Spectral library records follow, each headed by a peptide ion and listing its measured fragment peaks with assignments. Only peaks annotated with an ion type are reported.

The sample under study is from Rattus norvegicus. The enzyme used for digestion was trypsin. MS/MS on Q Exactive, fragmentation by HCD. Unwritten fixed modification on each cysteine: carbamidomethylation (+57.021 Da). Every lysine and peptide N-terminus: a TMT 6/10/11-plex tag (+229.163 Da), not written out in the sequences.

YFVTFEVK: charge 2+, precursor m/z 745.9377
120.081 ... 101 "immonium F"
230.170 ... 1000 "intact tag"
358.265 ... 31 "y1-18"
365.238 ... 223 "a1"
376.275 ... 464 "y1"
393.233 ... 392 "b1"
475.344 ... 238 "y2"
512.308 ... 97 "a2"
540.302 ... 441 "b2"
586.377 ... 32 "y3-18"
604.385 ... 163 "y3"
611.374 ... 87 "a3"
639.370 ... 258 "b3"
740.419 ... 195 "b4"
751.454 ... 182 "y4"
852.502 ... 247 "y5"
887.485 ... 74 "b5"
951.569 ... 134 "y6"
988.535 ... 33 "a6"
1016.529 ... 240 "b6"
1098.640 ... 159 "y7"
1115.593 ... 34 "b7"
Conf.: 99%

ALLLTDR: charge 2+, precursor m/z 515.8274
112.087 ... 70 "immonium R-17"
158.092 ... 159 "y1-17"
175.119 ... 1000 "y1"
217.082 ... 50 "internal TD"
227.175 ... 40 "internal LL"
230.170 ... 277 "intact tag"
273.119 ... 102 "y2-17"
273.212 ... 116 "a1"
290.145 ... 38 "y2"
301.207 ... 264 "b1"
374.167 ... 75 "y3-17"
386.296 ... 58 "a2"
391.193 ... 30 "y3"
414.291 ... 363 "b2"
487.252 ... 32 "y4-17"
499.379 ... 53 "a3"
504.277 ... 57 "y4"
506.822 ... 40 "parent-18^2+"
527.375 ... 560 "b3"
617.361 ... 70 "y5"
640.459 ... 231 "b4"
730.445 ... 93 "y6"
741.505 ... 63 "b5"
856.534 ... 163 "b6"
Conf.: 99%

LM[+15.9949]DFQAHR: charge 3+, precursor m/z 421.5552
110.071 ... 330 "immonium H"
112.087 ... 48 "immonium R-17"
120.081 ... 1000 "immonium F"
156.593 ... 97 "y2^2+"
158.092 ... 121 "y1-17"
175.119 ... 764 "y1"
209.103 ... 112 "internal AH"
230.170 ... 377 "intact tag"
295.151 ... 85 "y2-17"
312.177 ... 219 "y2"
315.259 ... 172 "a1"
343.253 ... 650 "b1"
383.215 ... 352 "y3"
426.292 ... 91 "b2-64"
490.288 ... 98 "b2"
494.246 ... 346 "y4-17"
511.272 ... 266 "y4"
541.317 ... 934 "b3-64"
605.315 ... 348 "b3"
Conf.: 99%

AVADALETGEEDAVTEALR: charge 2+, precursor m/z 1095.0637
158.093 ... 72 "y1-17"
175.119 ... 413 "y1"
230.170 ... 662 "intact tag"
273.212 ... 313 "a1"
301.207 ... 767 "b1"
359.240 ... 224 "y3"
372.281 ... 167 "a2"
400.276 ... 524 "b2"
471.312 ... 285 "b3"
586.339 ... 1000 "b4"
589.329 ... 64 "y5"
657.377 ... 354 "b5"
759.436 ... 586 "y7"
770.460 ... 211 "b6"
874.465 ... 75 "y8"
899.501 ... 248 "b7"
1000.551 ... 82 "b8"
1003.506 ... 68 "y9"
1189.564 ... 109 "y11"
1290.615 ... 126 "y12"
1419.659 ... 86 "y13"
1420.666 ... 141 "y13 iso1"
1430.673 ... 108 "b12"
1431.682 ... 147 "b12 iso1"
1603.789 ... 170 "y15"
Conf.: 99%

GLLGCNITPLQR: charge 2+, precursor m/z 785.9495
175.119 ... 540 "y1"
230.170 ... 1000 "intact tag"
242.150 ... 70 "internal LQ"
286.151 ... 116 "y2-17"
287.191 ... 484 "b1"
339.201 ... 69 "internal PLQ"
372.280 ... 311 "a2"
399.235 ... 66 "y3-17"
400.275 ... 551 "b2"
485.365 ... 96 "a3"
496.286 ... 345 "y4-17"
513.313 ... 337 "y4"
513.360 ... 338 "b3"
570.380 ... 236 "b4"
614.360 ... 215 "y5"
730.409 ... 200 "b5"
816.456 ... 65 "a6"
841.480 ... 71 "y7"
844.451 ... 627 "b6"
929.541 ... 112 "a7"
957.543 ... 386 "b7"
1058.556 ... 620 "y9"
1171.627 ... 284 "y10"
1268.726 ... 75 "b10"
1284.706 ... 67 "y11"
Conf.: 99%

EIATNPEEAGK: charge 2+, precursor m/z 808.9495
230.170 ... 1000 "intact tag"
331.217 ... 158 "a1"
359.212 ... 511 "b1"
376.275 ... 381 "y1"
433.297 ... 225 "y2"
444.302 ... 103 "a2"
472.296 ... 313 "b2"
504.334 ... 223 "y3"
543.334 ... 304 "b3"
633.377 ... 165 "y4"
644.382 ... 191 "b4"
758.424 ... 334 "b5"
800.435 ... 147 "parent-17^2+"
859.471 ... 614 "y6"
973.514 ... 148 "y7"
1074.562 ... 140 "y8"
1113.564 ... 110 "b8"
1145.600 ... 158 "y9"
Conf.: 99%